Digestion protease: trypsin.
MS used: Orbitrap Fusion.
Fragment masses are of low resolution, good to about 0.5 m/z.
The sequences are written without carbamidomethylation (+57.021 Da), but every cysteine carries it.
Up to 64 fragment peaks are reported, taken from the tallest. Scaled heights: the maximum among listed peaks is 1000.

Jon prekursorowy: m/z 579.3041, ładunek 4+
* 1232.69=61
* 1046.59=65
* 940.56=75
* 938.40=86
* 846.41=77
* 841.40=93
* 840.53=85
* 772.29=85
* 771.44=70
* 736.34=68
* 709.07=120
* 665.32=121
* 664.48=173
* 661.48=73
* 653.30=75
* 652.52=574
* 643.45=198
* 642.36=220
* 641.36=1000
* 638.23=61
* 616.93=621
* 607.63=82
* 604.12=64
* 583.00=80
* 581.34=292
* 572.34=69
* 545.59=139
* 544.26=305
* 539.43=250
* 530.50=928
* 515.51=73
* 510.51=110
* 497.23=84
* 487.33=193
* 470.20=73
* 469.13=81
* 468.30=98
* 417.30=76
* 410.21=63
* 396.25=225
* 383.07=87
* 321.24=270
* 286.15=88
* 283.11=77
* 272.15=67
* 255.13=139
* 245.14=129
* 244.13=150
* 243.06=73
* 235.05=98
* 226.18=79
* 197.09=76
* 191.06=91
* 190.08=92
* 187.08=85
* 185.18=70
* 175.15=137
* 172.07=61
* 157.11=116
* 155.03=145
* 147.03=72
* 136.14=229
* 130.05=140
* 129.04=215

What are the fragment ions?
mz,ion
175.15,y1
487.33,y5
244.13,y5^2+
544.26,y6
641.36,y7
321.24,y7^2+
841.40,y9
410.21,b4
497.23,b5
510.51,b10^2+
581.34,b12^2+
1232.69,b13
616.93,b13^2+
652.52,b14^2+
709.07,b15^2+
157.11,y1-H2O
286.15,y3-NH3
736.34,y8-H2O
255.13,b3-H2O
572.34,b12-H2O^2+
642.36,y7 isotope

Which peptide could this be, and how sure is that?
GSQHSPTRPAAAAALGSLPGPSGAR
Est. probability: 99%
Next best: none found

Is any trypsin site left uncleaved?
Missed sites: 0.

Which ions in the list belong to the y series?
y1, y5, y6, y7 and y9.

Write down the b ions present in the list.
b4, b5, b10, b12, b13, b14 and b15.